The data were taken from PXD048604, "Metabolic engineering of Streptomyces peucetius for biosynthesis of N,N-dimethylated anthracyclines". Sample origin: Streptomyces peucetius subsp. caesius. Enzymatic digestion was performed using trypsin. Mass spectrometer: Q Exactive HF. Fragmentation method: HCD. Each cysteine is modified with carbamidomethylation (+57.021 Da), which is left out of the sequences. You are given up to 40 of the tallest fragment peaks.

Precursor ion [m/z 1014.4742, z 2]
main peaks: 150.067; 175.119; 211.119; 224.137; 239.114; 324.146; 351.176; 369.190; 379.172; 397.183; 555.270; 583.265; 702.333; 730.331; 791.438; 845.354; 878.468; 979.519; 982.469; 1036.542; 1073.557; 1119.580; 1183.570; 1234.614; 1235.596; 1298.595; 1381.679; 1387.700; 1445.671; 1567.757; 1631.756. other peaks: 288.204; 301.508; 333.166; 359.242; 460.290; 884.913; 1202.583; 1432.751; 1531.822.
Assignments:
mz,ion
175.119,y1 +R
288.204,y2 +I
359.242,y3 +A
460.290,y4 +T
791.438,y7 +PSF
878.468,y8 +S
979.519,y9 +T
1036.542,y10 +G
1183.570,y11 +M(+15.99)
1298.595,y12 +D
1445.671,y13 +F
1631.756,y14 +W
884.913,y15 2+ +H
397.183,b4
583.265,b5 +W
730.331,b6 +F
845.354,b7 +D
1119.580,y11-CH4SO
1234.614,y12-CH4SO
1381.679,y13-CH4SO
1567.757,y14-CH4SO
379.172,b4-H2O
369.190,a4
555.270,a5
702.333,a6
982.469,precursor-CH4SO 2+
211.119,int. TH-CO
239.114,int. TH
324.146,int. HW
Assignment: GTTHWFDM(+15.99)GTSPSFTAIR
Probability: 0.99
Runners-up: none found
PTMs: oxidation on M8 | Elemental formula: C90H130N24O28S | Calculated monoisotopic mass: 2026.9207 Da | Mass error: +6.5 ppm | Intensity explained: 84% | Precursor neutral mass: 2026.934 Da | Order not shown by the fragments: G1-T3, P12-F14